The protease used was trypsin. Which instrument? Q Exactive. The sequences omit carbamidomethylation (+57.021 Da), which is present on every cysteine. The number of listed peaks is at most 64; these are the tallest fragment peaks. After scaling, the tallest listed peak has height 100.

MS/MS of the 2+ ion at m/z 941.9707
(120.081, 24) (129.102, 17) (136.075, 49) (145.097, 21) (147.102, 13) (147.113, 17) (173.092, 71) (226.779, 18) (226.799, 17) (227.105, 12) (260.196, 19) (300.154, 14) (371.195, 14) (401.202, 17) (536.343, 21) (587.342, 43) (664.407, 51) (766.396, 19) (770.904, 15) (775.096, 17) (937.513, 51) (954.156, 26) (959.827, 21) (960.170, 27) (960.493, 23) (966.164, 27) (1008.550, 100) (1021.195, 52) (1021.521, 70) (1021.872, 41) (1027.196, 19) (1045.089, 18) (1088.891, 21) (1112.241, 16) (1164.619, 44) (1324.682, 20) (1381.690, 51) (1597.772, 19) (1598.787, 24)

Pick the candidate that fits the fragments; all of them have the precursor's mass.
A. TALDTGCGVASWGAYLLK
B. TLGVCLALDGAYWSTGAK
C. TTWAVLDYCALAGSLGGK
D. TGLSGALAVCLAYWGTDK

Pick A, TALDTGCGVASWGAYLLK. b and y ions that find a matching peak: 11 for A, 1 for B, 2 for C and 1 for D.

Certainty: very high, 99%
Ions assigned: 147.11 y1, 260.20 y2, 536.34 y4, 664.41 y6, 937.51 y8, 1008.55 y9, 1324.68 y12, 1381.69 y13, 1597.77 y15, 173.09 b2, 401.20 b4, 129.10 y1-H2O, 145.10 a2, 300.15 internal-ALD, 136.08 immonium Y, 1598.79 y15 M+1